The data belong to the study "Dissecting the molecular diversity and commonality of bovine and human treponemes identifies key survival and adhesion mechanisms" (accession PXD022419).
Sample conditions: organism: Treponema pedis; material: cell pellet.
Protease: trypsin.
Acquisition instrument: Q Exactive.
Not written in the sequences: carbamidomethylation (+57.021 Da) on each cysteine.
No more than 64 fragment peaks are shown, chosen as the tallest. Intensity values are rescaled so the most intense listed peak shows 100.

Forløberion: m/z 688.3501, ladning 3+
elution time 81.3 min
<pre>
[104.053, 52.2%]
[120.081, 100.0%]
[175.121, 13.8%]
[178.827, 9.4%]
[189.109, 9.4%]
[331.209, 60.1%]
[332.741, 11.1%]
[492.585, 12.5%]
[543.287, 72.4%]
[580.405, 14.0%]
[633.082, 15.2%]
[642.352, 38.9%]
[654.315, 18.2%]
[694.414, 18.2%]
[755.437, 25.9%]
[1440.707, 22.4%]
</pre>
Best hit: QLSDNLIDFMMIVPDGVR
Confidence: highly likely
Modifications: none
Calculated mass: 2062.0227 Da
Mass error: +2.8 ppm
Intensity explained: 77%
Residues whose order the peaks leave open: Q1-M11, P14-D15, G16-V17
Peak labels:
| m/z | ion |
|---|---|
| 175.121 | y1 |
| 331.209 | y3 |
| 543.287 | y5 |
| 642.352 | y6 |
| 755.437 | y7 |
| 654.315 | b6-NH3 |
| 104.053 | imm M |
| 120.081 | imm F |